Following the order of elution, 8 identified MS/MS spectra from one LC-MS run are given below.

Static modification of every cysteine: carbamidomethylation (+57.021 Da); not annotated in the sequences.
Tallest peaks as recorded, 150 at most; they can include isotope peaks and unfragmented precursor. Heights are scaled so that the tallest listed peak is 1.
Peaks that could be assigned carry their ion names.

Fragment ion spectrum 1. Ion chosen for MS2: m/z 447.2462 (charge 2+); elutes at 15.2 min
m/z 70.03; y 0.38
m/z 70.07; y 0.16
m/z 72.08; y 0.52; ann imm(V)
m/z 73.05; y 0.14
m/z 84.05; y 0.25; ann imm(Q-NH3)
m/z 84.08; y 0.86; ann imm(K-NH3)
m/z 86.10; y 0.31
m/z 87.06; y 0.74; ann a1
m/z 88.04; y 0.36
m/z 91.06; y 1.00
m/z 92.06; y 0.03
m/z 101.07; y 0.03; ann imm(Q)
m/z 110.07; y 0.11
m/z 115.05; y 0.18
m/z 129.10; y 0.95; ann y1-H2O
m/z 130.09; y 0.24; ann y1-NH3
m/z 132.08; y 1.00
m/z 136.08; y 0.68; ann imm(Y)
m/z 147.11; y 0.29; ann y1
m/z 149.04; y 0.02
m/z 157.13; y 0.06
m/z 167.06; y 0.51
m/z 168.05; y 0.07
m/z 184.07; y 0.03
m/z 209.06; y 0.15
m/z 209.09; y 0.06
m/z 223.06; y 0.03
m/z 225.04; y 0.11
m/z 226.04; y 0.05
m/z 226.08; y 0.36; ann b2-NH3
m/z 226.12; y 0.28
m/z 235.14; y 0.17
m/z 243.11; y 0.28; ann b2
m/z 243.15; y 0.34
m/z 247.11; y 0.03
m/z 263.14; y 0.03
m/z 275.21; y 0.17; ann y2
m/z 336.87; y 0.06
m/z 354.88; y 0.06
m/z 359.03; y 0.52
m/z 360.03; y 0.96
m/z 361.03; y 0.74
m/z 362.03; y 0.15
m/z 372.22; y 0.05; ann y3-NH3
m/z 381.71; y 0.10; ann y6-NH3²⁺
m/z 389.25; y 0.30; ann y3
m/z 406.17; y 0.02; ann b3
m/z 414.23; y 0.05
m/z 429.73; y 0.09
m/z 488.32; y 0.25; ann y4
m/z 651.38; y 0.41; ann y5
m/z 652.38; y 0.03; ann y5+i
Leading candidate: NQYVNKK (almost certain, 99%)
Mods: none
Molecular formula: C39H64N12O12
Monoisotopic mass: 892.4767 Da

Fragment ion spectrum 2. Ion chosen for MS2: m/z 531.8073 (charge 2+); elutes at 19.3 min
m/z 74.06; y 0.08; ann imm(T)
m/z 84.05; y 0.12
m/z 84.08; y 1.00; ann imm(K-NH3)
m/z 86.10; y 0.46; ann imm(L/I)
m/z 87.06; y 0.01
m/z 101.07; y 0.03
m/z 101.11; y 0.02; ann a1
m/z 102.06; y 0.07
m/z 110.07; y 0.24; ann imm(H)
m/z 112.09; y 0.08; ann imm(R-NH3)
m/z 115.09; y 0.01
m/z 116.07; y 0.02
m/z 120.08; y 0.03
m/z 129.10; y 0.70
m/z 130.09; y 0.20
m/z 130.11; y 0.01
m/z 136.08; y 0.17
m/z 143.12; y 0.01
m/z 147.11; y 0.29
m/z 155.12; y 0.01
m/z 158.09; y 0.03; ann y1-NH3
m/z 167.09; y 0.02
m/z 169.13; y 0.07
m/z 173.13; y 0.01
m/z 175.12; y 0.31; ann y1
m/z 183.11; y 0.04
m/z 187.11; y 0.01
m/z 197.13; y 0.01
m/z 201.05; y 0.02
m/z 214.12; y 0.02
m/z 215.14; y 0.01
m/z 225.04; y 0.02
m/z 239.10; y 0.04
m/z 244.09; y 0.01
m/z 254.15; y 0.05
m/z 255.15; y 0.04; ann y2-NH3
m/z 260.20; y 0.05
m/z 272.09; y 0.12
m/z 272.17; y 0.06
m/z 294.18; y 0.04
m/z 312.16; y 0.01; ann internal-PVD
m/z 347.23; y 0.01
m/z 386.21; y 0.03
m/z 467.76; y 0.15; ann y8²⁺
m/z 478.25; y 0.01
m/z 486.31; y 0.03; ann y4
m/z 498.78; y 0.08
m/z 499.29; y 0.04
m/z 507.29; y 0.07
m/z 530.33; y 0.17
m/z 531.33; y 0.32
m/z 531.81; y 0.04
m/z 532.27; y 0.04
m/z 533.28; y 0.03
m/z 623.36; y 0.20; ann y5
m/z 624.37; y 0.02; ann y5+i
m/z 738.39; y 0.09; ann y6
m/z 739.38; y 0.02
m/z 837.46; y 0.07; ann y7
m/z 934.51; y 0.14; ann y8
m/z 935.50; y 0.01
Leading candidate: KPVDHTLPR (almost certain, 99%)
Mods: none
Molecular formula: C47H79N15O13
Monoisotopic mass: 1061.5982 Da

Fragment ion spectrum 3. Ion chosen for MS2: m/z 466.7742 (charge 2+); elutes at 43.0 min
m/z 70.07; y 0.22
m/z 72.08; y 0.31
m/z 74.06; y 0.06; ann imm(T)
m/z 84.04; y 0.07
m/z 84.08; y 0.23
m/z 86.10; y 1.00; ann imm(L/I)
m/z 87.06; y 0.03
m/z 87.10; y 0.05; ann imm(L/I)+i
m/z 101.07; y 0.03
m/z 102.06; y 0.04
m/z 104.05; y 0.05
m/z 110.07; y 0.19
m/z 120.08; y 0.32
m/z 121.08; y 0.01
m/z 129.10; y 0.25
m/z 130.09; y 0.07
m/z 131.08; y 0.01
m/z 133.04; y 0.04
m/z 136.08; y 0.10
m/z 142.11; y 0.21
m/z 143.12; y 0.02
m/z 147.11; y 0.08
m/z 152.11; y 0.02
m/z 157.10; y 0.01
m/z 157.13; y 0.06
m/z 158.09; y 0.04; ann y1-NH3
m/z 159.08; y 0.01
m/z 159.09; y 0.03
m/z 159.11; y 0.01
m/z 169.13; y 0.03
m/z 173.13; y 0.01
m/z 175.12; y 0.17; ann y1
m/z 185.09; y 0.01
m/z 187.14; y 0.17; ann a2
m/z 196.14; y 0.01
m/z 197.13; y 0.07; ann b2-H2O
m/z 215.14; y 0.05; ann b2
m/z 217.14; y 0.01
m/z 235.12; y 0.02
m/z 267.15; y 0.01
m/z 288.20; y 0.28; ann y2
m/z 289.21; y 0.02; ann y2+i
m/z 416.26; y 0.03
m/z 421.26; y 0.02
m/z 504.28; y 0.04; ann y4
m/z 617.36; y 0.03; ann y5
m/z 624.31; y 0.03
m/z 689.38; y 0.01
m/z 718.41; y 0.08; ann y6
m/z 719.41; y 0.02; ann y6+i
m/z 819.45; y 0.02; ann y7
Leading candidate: LTTLTDLR (almost certain, 99%)
Mods: none
Molecular formula: C40H73N11O14
Monoisotopic mass: 931.5338 Da

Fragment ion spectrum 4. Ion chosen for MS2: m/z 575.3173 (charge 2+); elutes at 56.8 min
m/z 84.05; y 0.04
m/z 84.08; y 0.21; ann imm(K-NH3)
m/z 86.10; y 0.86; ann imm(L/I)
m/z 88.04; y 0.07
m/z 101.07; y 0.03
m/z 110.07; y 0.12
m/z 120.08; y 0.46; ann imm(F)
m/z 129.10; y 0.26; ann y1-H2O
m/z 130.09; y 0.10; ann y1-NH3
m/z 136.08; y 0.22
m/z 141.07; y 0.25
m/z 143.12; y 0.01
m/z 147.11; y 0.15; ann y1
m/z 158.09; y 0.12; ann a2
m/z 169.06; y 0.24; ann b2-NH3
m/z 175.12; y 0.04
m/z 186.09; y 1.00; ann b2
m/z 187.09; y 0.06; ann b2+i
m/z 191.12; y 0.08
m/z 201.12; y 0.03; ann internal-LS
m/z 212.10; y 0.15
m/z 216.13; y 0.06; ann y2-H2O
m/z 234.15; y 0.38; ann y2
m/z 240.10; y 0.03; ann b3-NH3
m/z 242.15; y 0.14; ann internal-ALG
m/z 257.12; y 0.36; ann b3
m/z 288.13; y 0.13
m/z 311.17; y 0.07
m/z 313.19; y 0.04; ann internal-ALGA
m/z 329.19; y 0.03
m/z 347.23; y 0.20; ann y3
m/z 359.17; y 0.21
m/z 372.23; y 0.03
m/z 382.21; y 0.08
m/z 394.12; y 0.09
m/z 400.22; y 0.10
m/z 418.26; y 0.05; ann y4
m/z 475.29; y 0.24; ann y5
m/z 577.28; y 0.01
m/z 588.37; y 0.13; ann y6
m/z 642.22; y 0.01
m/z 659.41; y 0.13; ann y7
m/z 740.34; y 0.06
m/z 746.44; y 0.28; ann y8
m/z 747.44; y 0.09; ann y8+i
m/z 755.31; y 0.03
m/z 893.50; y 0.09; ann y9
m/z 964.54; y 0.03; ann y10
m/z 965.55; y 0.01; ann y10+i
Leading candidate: ANAFSALGALSK (almost certain, 99%)
Mods: none
Molecular formula: C51H84N14O16
Monoisotopic mass: 1148.6190 Da

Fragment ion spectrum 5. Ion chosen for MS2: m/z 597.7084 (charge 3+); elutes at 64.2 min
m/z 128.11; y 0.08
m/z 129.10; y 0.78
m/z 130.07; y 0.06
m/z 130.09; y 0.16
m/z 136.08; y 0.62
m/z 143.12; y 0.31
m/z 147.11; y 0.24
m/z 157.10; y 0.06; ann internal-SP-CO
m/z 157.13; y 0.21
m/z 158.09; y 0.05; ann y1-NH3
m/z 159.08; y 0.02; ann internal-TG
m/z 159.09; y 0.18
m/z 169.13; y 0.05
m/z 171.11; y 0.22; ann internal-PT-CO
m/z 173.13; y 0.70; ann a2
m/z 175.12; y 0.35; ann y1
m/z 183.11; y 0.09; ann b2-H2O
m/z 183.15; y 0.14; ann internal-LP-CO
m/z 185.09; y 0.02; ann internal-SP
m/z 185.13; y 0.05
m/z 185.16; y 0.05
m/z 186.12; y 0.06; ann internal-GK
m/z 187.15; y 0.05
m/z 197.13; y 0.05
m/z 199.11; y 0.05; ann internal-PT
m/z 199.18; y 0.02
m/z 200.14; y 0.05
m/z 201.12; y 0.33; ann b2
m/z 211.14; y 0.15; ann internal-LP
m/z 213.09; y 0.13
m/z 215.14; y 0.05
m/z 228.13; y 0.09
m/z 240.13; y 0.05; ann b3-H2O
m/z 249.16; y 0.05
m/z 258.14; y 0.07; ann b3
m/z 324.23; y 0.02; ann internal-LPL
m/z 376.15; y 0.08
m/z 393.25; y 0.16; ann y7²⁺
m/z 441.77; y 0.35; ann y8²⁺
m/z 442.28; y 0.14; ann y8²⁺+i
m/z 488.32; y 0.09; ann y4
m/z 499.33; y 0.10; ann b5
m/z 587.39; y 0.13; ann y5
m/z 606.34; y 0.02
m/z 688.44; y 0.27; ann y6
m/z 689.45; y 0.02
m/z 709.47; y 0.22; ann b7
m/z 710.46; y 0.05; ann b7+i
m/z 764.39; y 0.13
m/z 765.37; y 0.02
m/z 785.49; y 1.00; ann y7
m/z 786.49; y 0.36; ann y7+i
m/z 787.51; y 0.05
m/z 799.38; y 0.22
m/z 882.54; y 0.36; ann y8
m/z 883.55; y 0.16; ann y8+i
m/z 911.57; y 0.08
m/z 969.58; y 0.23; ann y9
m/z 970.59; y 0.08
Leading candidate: VTGKLPLISPPTVTVLR (almost certain, 99%)
Mods: none
Molecular formula: C83H147N21O22
Monoisotopic mass: 1790.1030 Da

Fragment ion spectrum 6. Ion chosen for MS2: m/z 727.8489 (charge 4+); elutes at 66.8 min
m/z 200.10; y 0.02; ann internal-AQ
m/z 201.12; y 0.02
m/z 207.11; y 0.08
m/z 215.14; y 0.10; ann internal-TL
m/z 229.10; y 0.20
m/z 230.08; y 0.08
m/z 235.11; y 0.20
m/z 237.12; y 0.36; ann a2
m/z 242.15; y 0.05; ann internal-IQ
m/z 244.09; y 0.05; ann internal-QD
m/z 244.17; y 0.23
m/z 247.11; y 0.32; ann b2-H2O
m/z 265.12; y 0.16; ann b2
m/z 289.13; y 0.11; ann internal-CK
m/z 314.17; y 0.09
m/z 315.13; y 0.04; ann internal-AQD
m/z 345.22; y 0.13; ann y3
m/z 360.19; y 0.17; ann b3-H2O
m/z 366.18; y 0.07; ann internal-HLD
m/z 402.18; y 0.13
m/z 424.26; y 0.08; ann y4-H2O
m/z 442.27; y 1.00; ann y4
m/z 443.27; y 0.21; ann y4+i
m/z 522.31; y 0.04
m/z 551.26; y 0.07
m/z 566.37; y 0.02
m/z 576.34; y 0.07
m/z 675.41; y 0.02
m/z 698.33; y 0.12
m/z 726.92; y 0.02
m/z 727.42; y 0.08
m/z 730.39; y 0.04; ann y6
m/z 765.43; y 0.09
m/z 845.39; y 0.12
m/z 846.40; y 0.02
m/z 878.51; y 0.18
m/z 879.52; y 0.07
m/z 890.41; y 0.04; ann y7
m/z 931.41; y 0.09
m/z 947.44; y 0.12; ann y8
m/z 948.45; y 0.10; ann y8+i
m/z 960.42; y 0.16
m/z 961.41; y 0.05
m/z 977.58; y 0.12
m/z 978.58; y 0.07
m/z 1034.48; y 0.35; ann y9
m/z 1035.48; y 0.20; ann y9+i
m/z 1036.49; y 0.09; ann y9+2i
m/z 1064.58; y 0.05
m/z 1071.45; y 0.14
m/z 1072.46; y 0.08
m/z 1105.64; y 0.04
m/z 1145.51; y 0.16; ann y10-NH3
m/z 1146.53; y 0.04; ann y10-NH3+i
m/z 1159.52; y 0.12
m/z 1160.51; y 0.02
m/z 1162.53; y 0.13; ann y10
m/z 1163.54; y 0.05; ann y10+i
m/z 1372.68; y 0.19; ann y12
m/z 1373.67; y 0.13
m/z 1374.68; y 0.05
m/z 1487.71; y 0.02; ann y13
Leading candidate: YTLAQDFFNAHLDPIQSGCCKPPTK (highly likely, 90%)
Mods: only the fixed ones
Molecular formula: C129H194N34O39S2
Monoisotopic mass: 2907.3684 Da
Further peaks fit a co-eluting peptide: YALQVIKDVFTR, 2+, precursor 726.91. Ions: 235.11 = b2, 522.31 = y4, 878.51 = y7, 977.58 = y8, 1105.64 = y9

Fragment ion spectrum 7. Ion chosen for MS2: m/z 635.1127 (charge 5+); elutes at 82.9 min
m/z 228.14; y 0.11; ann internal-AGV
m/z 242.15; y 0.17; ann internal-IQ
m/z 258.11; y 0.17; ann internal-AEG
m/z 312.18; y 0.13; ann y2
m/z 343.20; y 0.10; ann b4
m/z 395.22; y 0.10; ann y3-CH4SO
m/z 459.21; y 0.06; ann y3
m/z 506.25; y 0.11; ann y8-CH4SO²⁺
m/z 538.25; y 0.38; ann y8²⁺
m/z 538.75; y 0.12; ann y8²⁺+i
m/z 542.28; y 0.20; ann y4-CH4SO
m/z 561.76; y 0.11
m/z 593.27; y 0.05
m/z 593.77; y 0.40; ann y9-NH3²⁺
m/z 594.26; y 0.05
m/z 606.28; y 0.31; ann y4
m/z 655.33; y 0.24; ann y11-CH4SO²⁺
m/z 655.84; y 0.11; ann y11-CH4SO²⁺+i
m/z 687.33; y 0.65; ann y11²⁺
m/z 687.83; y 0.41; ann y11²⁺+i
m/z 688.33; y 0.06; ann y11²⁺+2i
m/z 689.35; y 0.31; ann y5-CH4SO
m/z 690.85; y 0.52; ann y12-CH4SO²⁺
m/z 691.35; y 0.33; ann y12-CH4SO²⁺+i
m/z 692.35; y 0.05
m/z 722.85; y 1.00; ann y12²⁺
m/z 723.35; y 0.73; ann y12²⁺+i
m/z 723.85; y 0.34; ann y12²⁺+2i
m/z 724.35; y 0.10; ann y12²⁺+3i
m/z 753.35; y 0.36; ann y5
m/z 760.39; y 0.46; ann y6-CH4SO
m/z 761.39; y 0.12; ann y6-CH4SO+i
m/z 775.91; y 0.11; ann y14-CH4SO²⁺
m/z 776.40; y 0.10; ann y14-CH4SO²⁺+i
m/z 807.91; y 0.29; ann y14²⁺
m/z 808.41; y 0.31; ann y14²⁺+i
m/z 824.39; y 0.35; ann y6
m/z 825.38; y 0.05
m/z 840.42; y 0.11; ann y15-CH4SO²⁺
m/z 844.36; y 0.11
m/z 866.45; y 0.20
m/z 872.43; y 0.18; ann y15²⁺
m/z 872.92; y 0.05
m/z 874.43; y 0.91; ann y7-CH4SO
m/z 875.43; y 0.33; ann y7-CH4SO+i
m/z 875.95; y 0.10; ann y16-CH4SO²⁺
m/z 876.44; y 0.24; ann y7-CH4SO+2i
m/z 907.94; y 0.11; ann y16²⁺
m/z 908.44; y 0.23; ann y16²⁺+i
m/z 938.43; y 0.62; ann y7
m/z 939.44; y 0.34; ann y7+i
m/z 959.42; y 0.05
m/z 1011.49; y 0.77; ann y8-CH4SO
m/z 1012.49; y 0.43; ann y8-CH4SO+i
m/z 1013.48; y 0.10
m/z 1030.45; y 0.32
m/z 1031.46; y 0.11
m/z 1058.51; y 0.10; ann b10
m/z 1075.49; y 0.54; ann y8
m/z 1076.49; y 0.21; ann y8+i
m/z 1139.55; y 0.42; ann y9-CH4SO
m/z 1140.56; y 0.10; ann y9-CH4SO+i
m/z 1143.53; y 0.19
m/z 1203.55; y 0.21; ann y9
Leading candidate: TLAGVEDEDKWLAEGIAGIQHNAFFM[+15.9949]HR (almost certain, 99%)
Mods: oxidation on M26
Molecular formula: C141H211N39O43S
Monoisotopic mass: 3170.5244 Da

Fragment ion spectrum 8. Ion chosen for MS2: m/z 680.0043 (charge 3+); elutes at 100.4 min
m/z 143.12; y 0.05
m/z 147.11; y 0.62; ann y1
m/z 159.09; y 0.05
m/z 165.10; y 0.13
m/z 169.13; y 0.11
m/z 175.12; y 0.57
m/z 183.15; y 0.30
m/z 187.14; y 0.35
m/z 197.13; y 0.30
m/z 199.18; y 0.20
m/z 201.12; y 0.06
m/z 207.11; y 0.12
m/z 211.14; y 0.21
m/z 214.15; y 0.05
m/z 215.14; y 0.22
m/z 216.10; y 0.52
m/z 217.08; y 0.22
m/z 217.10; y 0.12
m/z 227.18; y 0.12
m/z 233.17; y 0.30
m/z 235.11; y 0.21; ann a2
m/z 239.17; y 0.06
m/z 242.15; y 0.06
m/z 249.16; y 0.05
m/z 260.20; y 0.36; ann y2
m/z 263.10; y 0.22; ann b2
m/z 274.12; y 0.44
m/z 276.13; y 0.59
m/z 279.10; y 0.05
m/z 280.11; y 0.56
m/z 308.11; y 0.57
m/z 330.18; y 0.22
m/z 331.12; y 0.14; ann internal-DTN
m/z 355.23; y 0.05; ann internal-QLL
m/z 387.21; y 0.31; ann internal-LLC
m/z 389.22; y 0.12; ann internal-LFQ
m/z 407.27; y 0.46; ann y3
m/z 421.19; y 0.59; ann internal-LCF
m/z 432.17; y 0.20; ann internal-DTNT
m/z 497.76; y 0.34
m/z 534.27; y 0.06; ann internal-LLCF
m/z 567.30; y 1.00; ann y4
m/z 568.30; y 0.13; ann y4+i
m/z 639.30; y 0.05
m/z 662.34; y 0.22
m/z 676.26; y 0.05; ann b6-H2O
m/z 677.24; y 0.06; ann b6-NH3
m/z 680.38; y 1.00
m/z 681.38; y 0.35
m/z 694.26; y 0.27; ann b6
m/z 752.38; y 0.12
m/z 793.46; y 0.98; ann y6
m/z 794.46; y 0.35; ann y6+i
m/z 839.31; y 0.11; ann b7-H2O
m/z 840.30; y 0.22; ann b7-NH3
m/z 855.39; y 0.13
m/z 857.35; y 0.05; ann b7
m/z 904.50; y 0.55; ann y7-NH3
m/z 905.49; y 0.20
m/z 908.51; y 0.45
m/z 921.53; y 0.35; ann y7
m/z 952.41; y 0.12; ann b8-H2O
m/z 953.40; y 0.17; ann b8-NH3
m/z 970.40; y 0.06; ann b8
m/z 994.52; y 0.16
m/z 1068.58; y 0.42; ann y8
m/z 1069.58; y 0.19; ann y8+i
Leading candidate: FDTNTDYLFQLLCFLK (almost certain, 99%)
Mods: only the fixed ones
Molecular formula: C96H140N20O27S
Monoisotopic mass: 2036.9918 Da

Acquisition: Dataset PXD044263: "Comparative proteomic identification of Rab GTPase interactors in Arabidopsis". In terms of species, the sample is from Arabidopsis thaliana. Liquid-grown seedling roots treated with NAA; DTSSP crosslinking, microsome solubilisation in CHAPS, anti-GFP magnetic bead co-IP; short SDS-PAGE, in-gel trypsin digestion; C18 nanoLC 60 min gradient, Q Exactive HF, top-12 HCD. Digestion enzyme: trypsin.